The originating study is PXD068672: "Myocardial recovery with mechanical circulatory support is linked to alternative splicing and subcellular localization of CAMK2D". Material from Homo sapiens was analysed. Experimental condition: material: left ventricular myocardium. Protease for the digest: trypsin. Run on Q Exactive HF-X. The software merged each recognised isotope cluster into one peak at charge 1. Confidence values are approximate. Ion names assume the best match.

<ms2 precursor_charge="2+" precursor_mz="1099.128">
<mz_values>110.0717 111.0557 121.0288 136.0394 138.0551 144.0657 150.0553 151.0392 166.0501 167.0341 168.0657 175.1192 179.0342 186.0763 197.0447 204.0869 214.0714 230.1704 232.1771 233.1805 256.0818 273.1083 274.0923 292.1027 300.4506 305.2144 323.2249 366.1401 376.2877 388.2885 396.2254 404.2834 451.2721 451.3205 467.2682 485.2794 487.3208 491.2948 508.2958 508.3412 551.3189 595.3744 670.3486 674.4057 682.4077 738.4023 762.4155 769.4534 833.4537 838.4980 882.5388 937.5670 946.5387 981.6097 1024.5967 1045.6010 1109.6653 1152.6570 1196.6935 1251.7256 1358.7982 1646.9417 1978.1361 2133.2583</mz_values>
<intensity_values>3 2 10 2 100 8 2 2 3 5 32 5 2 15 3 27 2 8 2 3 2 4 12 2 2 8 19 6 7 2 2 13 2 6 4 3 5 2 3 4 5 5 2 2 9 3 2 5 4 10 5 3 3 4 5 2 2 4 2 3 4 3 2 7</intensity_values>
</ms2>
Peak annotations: 451.3205 y1 | 508.3412 y2 | 595.3744 y3 | 682.4077 y4 | 838.4980 y6 | 937.5670 y7 | 1024.5967 y8 | 1152.6570 y9 | 1251.7256 y10 | 1646.9417 y14 | 404.2834 b1 | 551.3189 b2 | 762.4155 b4 | 833.4537 b5 | 946.5387 b6 | 1045.6010 b7 | 487.3208 b2-64 | 769.4534 b5-64 | 882.5388 b6-64 | 981.6097 b7-64 | 1109.6653 b8-64 | 1196.6935 b9-64 | 376.2877 a1 | 396.2254 int(PNAI) | 305.2144 whole tag
Ranked matches:
#1 (tmtpro)-VM(ox)PNAIVQSVGVSSGK(tmtpro) (firm, 99%)
Theoretical neutral mass: 2196.2433 Da
Matched intensity: 28%
Cleavages seen: 13 of 15
Taxon: Homo sapiens
Precursor neutral mass: 2196.241 Da